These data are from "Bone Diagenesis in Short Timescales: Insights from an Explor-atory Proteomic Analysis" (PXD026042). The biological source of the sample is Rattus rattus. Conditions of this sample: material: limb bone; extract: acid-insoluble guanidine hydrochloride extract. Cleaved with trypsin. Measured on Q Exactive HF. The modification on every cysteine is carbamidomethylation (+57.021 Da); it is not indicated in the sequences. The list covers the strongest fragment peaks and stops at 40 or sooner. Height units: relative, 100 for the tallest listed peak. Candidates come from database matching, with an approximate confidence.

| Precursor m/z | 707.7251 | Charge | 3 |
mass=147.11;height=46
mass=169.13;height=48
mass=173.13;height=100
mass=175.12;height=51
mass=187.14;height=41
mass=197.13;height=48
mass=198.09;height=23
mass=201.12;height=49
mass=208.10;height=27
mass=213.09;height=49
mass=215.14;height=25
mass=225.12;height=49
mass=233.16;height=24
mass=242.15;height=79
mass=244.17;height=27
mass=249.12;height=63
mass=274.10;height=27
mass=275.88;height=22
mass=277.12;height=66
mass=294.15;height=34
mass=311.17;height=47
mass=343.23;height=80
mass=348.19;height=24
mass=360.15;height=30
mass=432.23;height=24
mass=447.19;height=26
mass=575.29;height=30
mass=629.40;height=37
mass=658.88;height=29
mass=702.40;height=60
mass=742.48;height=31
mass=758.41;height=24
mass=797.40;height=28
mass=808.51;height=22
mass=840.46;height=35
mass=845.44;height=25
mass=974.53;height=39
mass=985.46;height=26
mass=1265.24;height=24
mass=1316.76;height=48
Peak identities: 147.11 y1 | 343.23 y3 | 629.40 y6 | 742.48 y7 | 1316.76 y12 | 658.88 y12^2 | 702.40 y13^2 | 840.46 y15^2 | 242.15 b2 | 797.40 b14^2 | 758.41 y14-NH3^2 | 225.12 b2-NH3 | 311.17 b3-H2O | 348.19 int SLF | 360.15 int PDF | 447.19 int SPDF
Match: LQSLFESPDFSKITGKPVK
Match probability: 99%
Modified residues: none | Formula: C98H157N23O29 | Precursor error: +0.8 ppm | Matched intensity: 42% | From protein: Alpha-2 antiplasmin (Serpinf1, Q68G45) | Observed mass: 2120.153 Da | Residues whose order the peaks leave open: L1-Q2, S3-L4, F5-E6, P8-K12, G15-K16, P17-V18